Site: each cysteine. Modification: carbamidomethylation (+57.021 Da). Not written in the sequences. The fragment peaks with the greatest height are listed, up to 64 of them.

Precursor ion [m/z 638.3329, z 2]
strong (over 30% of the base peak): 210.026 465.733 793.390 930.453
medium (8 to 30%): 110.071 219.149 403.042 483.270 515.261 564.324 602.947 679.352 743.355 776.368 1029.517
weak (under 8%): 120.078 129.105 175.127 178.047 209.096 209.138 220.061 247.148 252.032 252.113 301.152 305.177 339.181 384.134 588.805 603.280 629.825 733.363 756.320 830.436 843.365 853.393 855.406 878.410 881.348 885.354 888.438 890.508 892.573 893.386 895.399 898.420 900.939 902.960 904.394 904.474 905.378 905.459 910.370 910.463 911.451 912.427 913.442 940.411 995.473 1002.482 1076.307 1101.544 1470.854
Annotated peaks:
- imm H, 110.071
- imm F, 120.078
- a2, 219.149
- b2, 247.148
- y7^2+, 465.733
- b4, 483.270
- y8^2+, 515.261
- y4, 564.324
- y9^2+, 588.805
- precursor-17^2+, 629.825
- y5, 679.352
- y6-17, 776.368
- y6, 793.390
- y7-18, 912.427
- y7-17, 913.442
- y7, 930.453
- y8, 1029.517
- b9, 1101.544
Interpretation: VFVHNDFNKR (firm, 99%)
Precursor error: -0.6 ppm
Intensity explained: 51%
Backbone bonds with an ion: 7 of 9
Observed mass: 1274.651 Da
Order not fixed by the main ion series: F7-K9

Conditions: This sample is of Sus scrofa domesticus origin. Sample conditions: material: spermatozoa. Protease for the digest: trypsin. Spectrometer: TripleTOF 5600.